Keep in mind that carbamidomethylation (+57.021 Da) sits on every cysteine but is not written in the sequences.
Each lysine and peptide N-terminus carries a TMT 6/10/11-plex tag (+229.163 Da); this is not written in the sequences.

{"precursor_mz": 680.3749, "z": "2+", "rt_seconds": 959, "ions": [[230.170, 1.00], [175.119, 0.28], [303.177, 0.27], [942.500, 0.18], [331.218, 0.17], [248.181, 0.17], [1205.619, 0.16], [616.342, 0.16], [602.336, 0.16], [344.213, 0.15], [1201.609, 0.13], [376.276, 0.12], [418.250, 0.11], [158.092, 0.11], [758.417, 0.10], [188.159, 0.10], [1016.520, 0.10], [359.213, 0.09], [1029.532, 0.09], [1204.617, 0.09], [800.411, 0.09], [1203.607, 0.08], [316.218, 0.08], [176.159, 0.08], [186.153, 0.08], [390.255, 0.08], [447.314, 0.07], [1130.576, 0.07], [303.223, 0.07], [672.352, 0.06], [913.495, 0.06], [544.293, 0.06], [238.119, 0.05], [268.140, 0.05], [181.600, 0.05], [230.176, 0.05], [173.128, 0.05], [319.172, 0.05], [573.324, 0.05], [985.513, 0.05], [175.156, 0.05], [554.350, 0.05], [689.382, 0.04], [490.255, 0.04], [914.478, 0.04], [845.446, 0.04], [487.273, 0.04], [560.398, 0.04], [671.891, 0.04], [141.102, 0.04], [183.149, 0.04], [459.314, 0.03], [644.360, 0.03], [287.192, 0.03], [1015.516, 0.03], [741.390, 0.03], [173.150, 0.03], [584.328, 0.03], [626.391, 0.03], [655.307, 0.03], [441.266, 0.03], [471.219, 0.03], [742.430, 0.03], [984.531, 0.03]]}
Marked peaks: y1 +R 175.119, y8 758.417, y9 +S 845.446, y10 +P 942.500, y11 +S 1029.532, b1 +T 331.218, b2 +S 418.250, b4 +PS 602.336, b8 914.478, b9 +A 985.513, y1-NH3 158.092, y8-NH3 741.390, b4-H2O 584.328, a1 303.223, a2 390.255, int PASGAS 471.219, whole tag 230.170
Candidate peptides:
1) TSPSPASGASLR (99%)
Formula: C54[13C]4H99N16[15N]O20; Mass error: -0.3 ppm; Intensity explained: 44%; Protein match: Muscular LMNA-interacting protein (Mlip, A0A096MK47); Position in protein: 325-336; Organism: Rattus norvegicus; Precursor neutral mass: 1358.735 Da; Order not shown by the fragments: P5-G8, S10-L11

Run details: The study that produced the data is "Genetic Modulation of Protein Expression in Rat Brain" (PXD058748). Derived from Rattus norvegicus. Recorded for this sample: material: whole brain. Enzyme: trypsin. Recorded with HCD fragmentation (instrument: Orbitrap Fusion).